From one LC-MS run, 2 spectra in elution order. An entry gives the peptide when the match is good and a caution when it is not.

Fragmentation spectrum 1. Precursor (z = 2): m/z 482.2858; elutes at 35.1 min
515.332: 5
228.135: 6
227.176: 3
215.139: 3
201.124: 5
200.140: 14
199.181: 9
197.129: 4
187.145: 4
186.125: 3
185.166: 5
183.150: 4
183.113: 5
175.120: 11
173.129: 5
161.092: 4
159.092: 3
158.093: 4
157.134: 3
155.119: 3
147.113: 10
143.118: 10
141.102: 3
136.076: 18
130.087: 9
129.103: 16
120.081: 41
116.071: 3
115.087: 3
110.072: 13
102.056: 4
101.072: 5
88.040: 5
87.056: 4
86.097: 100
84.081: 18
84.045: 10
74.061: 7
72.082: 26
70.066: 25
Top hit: none found

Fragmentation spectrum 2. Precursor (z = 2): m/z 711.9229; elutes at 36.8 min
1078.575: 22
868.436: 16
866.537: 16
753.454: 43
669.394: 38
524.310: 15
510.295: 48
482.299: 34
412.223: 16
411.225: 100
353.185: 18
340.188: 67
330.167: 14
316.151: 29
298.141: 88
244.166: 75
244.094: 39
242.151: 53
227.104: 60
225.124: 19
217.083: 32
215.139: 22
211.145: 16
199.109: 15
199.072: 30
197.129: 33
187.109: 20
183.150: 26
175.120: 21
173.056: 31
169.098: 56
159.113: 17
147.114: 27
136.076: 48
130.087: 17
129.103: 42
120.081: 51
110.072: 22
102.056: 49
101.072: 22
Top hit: no reliable match

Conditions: Species in the dataset: Rattus norvegicus and Cavia porcellus. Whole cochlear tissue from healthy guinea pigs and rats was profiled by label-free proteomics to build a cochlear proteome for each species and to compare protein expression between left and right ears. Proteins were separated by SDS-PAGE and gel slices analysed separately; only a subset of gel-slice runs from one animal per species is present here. The proteins were cleaved with trypsin. Mass spectrometer Q Exactive, fragmentation HCD.